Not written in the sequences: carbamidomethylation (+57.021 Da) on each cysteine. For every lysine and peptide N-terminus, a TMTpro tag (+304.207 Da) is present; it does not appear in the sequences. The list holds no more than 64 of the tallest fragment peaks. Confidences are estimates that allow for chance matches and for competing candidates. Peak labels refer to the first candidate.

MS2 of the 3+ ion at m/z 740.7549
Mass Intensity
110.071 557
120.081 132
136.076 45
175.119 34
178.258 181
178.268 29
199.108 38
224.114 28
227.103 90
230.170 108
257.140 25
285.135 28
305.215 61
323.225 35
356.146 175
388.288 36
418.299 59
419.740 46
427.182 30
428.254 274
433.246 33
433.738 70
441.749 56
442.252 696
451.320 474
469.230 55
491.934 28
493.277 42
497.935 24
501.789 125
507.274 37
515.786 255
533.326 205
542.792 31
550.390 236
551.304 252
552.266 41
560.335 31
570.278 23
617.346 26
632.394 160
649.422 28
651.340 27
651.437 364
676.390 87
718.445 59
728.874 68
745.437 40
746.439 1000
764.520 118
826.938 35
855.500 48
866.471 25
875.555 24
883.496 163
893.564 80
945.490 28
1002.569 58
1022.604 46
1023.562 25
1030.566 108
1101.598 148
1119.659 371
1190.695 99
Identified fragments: immonium H = 110.071, immonium F = 120.081, internal-PE-28 = 199.108, internal-PE = 227.103, internal-HF-28 = 257.140, internal-HF = 285.135, tag ion = 305.215, internal-PEE = 356.146, b1 = 418.299, internal-APEE = 427.182, b5-18^2 = 433.246, b5-17^2 = 433.738, b5^2 = 442.252, y1 = 451.320, internal-PEEL = 469.230, b6-17^2 = 507.274, b6^2 = 515.786, b2 = 533.326, b7-17^2 = 542.792, y2 = 550.390, b7^2 = 551.304, y7^2 = 560.335, internal-PEELT = 570.278, b3 = 632.394, y3 = 651.437, a4 = 718.445, b10^2 = 728.874, b4 = 746.439, y4 = 764.520, b12-18^2 = 826.938, a5 = 855.500, b5-17 = 866.471, y5-18 = 875.555, b5 = 883.496, y5 = 893.564, a6 = 1002.569, y6 = 1022.604, b6 = 1030.566, b7 = 1101.598, y7 = 1119.659, y8 = 1190.695
Interpretation: LDVNHFAPEELTVK (confident)
Formula: C89[13C]14H164N20[15N]4O29 | Calculated monoisotopic mass: 2219.2447 Da | Precursor mass error: -0.8 ppm | Explained intensity: 82% | Cleavages seen: 13 of 13 | Neutral mass: 2219.243 Da | Cleavage: one end was not made by the enzyme | Residues the ladder does not order: none

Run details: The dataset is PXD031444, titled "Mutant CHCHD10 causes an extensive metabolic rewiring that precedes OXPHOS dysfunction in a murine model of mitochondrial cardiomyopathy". Sample species: Mus musculus. The sample: material: heart. Protease: trypsin. Fragmentation by HCD; spectra measured on Orbitrap Fusion Lumos.